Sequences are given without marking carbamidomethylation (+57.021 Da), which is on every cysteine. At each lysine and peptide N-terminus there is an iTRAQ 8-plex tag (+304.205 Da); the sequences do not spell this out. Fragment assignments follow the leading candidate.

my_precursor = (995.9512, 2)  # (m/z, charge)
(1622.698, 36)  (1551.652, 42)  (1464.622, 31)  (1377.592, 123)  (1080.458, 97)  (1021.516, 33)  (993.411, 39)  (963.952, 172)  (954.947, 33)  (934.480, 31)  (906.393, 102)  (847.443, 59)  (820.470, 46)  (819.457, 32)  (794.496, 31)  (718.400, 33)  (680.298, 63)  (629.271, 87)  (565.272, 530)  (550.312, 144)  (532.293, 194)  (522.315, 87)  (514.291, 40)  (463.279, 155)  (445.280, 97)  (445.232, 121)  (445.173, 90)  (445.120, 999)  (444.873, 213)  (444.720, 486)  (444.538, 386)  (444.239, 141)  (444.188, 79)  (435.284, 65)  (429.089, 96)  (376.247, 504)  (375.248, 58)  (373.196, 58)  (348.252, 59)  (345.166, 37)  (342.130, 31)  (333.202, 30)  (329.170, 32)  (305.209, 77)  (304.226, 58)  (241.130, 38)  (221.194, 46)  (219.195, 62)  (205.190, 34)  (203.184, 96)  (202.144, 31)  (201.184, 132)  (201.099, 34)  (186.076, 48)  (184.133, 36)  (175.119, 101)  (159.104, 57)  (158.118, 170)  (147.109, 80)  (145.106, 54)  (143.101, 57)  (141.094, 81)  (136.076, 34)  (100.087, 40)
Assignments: {"y5-CH4SO": 565.27, "b1": 376.25, "b3-H2O": 532.29, "prec-CH4SO^2": 963.95, "b2": 463.28, "b3": 550.31, "y13-CH4SO": 1377.59, "y8-CH4SO": 906.39, "y1": 175.12, "b2-H2O": 445.28, "y10-CH4SO": 1080.46, "a3": 522.32, "y5": 629.27, "cleaved tag": 305.21, "a2": 435.28, "y6-CH4SO": 680.30, "b6": 847.44, "a1": 348.25, "y15-CH4SO": 1551.65, "y9-CH4SO": 993.41, "Y immonium": 136.08, "b8": 1021.52, "b5": 718.40, "a6": 819.46, "y14-CH4SO": 1464.62, "b7": 934.48, "PED internal": 342.13}
Proposed sequence: ASSPAESSPEDSGYM[Oxidation]R (0.99)
Modified residues: oxidation on M15
Calculated mass: 1989.8893 Da
Backbone bonds with an ion: 9 of 15

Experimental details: Source species: Rattus rattus. Sample details: material: INS-1E insulinoma cells; strain: INS-1E. Proteins were digested with trypsin. Note that the data were acquired on LTQ Orbitrap Velos with HCD fragmentation.